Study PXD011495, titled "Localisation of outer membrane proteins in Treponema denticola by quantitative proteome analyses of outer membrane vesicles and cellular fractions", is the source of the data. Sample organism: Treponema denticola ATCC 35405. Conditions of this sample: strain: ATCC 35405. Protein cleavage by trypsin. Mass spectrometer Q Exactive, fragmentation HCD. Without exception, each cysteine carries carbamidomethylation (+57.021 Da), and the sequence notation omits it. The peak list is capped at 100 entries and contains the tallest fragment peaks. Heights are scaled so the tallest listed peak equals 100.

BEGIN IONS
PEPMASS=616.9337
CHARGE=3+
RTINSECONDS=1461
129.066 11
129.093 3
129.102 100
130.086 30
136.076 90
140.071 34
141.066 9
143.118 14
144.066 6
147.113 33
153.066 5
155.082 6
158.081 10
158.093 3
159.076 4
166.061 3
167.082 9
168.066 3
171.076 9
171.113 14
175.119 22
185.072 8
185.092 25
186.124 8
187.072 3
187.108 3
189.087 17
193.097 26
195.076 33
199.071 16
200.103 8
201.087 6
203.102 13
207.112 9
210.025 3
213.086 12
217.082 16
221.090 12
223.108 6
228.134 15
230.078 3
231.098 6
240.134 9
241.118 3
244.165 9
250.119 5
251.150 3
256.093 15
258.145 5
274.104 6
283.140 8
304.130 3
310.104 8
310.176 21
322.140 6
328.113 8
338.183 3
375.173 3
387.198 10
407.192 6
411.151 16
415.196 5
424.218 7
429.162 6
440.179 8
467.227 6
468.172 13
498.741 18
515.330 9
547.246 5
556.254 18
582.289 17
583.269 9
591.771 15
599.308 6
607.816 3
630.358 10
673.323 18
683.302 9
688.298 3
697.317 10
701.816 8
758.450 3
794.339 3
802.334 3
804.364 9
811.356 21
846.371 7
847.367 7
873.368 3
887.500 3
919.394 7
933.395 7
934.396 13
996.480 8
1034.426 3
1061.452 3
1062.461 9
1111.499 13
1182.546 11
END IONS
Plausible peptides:
1) ETDTGYAN(deam)GKNDSANYK (prob. 99%)
Modified residues: deamidation on N8 | Elemental formula: C76H113N21O33 | Calculated mass: 1847.7810 Da | Matched intensity: 45% | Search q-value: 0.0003 | From protein: Peptide methionine sulfoxide reductase MsrA (msrA, Q73PT7)
Peaks accounted for: 129.102 y1-H2O | 130.086 y1-NH3 | 136.076 immonium Y | 147.113 y1 | 203.102 a2 | 213.086 b2-H2O | 231.098 b2 | 256.093 DTG-H2O internal | 274.104 DTG internal | 304.130 TGY-H2O internal | 310.176 y2 | 322.140 TGY internal | 328.113 b3-H2O | 407.192 y3-NH3 | 415.196 N(deam)GKN internal | 424.218 y3 | 429.162 b4-H2O | 498.741 y9++ | 547.246 y10-H2O++ | 556.254 y10++ | 582.289 y5 | 591.771 y11++ | 697.317 y6 | 701.816 y13++ | 794.339 y7-NH3 | 811.356 y7 | 996.480 y9 | 1111.499 y10 | 1182.546 y11